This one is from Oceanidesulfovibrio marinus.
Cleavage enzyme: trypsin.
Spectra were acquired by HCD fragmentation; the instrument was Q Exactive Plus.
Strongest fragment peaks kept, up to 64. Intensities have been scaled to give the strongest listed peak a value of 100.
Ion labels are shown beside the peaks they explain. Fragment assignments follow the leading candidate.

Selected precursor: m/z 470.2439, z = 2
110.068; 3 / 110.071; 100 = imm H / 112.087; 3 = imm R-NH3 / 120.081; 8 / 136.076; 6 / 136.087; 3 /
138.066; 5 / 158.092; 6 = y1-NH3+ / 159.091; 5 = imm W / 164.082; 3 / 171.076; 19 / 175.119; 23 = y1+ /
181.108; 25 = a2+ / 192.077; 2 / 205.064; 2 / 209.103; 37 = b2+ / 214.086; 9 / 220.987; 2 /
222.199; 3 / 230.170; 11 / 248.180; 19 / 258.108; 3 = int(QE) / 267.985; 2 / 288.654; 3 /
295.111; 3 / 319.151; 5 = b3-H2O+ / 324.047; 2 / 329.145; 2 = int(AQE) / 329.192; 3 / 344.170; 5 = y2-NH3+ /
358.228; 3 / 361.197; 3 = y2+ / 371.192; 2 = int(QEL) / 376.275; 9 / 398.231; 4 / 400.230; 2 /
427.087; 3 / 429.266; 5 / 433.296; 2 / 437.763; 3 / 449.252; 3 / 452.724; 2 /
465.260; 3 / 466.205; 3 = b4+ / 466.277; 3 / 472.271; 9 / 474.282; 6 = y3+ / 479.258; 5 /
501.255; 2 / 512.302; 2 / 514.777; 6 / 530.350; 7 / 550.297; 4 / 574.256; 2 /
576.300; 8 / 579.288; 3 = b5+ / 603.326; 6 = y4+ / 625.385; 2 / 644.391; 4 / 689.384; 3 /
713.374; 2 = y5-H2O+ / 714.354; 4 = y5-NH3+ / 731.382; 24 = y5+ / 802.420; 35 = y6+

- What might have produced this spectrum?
  1. HAQELWR (confidence 99%)

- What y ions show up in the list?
  y1, y2, y3, y4, y5 and y6.

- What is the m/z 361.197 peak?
  The annotation at m/z 361.197 is y2+, which stands for the last 2 residues (WR), charge 1+.

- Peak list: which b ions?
  b2, b4 and b5.